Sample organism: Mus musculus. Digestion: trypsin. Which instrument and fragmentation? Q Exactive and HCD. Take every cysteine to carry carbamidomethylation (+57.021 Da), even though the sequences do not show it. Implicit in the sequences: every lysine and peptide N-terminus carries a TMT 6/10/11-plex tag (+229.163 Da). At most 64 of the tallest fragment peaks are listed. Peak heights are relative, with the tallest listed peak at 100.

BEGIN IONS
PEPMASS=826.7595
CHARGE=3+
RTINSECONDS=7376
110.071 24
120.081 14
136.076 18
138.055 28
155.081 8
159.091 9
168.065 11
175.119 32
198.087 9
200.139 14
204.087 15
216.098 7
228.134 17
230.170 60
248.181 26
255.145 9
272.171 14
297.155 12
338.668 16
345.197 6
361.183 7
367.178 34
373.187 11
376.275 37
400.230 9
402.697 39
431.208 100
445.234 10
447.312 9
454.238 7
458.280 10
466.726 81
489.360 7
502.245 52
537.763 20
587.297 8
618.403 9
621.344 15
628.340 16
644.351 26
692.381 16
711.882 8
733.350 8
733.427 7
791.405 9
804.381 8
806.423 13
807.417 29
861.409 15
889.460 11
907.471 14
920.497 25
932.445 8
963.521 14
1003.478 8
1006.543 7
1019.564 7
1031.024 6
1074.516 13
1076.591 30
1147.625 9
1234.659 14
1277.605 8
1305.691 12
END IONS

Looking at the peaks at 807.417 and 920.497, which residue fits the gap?
It works out to 113.080, which fits leucine or isoleucine (L/I) (residue mass 113.084).

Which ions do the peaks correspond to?
120.081 imm F | 136.076 imm Y | 175.119 y1 | 198.087 internal SAG-H2O | 216.098 internal SAG | 228.134 internal AGV | 230.170 cleaved tag | 255.145 y2-NH3 | 272.171 y2 | 373.187 internal PFQ | 400.230 y3 | 644.351 y5 | 733.350 b7 | 804.381 b8 | 807.417 y6 | 861.409 b9 | 920.497 y7 | 932.445 b10 | 1003.478 b11 | 1019.564 y8 | 1074.516 b12 | 1076.591 y9 | 1147.625 y10 | 1234.659 y11 | 1305.691 y12

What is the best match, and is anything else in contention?
GAGGGM[Oxidation]GAGAAAVASAGVIYPFQPR
Estimated probability: 99%

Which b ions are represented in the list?
b7, b8, b9, b10, b11 and b12.